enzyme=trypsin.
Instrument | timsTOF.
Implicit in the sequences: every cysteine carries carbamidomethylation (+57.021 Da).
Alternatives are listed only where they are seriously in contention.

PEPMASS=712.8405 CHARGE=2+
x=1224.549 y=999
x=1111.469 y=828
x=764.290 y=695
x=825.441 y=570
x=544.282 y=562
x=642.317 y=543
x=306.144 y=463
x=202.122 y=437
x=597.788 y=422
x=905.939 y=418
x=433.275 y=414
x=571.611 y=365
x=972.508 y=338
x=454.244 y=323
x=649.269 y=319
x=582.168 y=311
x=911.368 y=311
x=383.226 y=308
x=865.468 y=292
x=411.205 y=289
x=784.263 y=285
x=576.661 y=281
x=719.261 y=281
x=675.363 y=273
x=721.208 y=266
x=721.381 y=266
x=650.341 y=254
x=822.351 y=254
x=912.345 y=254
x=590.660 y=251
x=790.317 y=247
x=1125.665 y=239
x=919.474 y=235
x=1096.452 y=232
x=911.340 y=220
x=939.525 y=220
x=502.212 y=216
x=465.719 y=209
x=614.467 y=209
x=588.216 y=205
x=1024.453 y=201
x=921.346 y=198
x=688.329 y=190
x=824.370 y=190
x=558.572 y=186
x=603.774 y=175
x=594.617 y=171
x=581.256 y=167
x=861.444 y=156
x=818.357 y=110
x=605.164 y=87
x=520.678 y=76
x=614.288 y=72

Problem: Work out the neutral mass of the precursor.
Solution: Using (m/z − 1.00728) × 2, the mass is 1423.666 Da.

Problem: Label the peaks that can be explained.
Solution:
- 649.269: y5
- 764.290: y6 +D
- 911.368: y7 +F
- 1024.453: y8 +L
- 1111.469: y9 +S
- 1224.549: y10 +L
- 502.212: y4-18
- 603.774: y10-18(2+)
- 383.226: b4-18

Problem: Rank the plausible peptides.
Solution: TVLSLFDEEEDK 99%

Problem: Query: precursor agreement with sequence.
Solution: Compared with the calculated m/z (712.8432), the error amounts to -3.8 ppm.